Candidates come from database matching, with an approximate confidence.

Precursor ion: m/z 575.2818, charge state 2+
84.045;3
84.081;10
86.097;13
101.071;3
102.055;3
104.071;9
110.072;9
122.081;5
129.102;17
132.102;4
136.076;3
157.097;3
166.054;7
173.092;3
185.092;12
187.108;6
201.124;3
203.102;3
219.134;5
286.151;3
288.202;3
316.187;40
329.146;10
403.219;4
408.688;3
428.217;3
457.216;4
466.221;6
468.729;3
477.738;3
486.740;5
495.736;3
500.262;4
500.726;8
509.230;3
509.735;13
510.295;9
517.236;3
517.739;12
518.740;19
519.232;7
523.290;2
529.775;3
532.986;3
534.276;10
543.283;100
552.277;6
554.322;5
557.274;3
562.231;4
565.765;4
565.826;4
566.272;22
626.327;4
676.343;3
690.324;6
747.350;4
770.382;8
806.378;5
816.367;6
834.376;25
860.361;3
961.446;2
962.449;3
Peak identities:
mz,ion
132.10,y1
219.13,y2
316.19,y3
403.22,y4
286.15,b2
562.23,b4
690.32,b5
747.35,b6
834.38,b7
466.22,b8(2+)
509.74,b9(2+)
201.12,y2-18
626.33,b5-64
770.38,b7-64
816.37,b7-18
408.69,b7-18(2+)
457.22,b8-18(2+)
500.73,b9-18(2+)
806.38,a7
543.28,precursor-64(2+)
566.27,precursor-18(2+)
329.15,internal-GSPS
84.05,immonium E-18
84.08,immonium K-17
86.10,immonium L/I
102.06,immonium E
First choice: REM(ox)EKGSPSL
Probability correct: 99%
Modifications: oxidation on M3 | Calculated monoisotopic mass: 1148.5496 Da | Intensity explained: 60% | Source protein: TBC1 domain family member 14 (TBC1D14, Q9P2M4) | Residues: 682-691 | Species: Homo sapiens | Order not fixed by the main ion series: R1-E2, M3-E4

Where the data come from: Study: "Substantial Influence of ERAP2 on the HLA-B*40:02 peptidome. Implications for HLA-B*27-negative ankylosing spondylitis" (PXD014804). Sample origin: Homo sapiens. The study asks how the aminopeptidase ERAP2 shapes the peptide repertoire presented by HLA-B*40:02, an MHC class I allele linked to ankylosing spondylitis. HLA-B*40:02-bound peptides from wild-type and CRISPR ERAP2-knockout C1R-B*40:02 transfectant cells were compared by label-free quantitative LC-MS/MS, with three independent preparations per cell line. Conditions of this sample: strain: HMy2.C1R transfected with HLA-B*40:02; material: B lymphoblastoid cells; extract: HLA class I-bound peptides (W6/32 immunoaffinity, acid elution). The experiment did not involve protease digestion of the sample. Fragmentation: HCD; instrument: Q Exactive.